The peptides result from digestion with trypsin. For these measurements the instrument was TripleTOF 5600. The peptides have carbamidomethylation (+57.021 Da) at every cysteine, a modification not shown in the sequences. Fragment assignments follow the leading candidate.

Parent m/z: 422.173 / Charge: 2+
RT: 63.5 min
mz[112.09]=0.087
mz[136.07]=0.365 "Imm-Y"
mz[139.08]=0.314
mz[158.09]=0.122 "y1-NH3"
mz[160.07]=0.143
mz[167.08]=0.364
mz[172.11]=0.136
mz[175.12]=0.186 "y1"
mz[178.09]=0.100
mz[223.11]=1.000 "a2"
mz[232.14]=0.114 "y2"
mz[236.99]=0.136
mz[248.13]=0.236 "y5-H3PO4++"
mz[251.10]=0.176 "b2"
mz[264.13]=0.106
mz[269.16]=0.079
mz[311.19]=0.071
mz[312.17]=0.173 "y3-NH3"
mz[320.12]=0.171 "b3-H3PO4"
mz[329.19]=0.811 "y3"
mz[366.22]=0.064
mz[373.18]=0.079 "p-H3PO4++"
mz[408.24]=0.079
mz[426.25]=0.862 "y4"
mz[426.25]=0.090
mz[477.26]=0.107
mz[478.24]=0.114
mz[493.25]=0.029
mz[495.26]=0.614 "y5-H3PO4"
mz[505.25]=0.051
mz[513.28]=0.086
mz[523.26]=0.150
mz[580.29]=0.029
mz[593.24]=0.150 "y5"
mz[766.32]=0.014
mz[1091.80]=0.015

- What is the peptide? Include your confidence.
  SYS[Phospho]PPGR
Match confidence: high

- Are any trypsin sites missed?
  No missed cleavages.

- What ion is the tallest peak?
  At m/z 223.11: a2, corresponding to the first 2 residues (SY), charge 1+, minus CO.

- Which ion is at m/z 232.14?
  The peak at m/z 232.14 is assigned to y2, which represents the last 2 residues (GR), charge 1+.

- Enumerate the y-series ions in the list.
  y1, y2, y3, y4 and y5.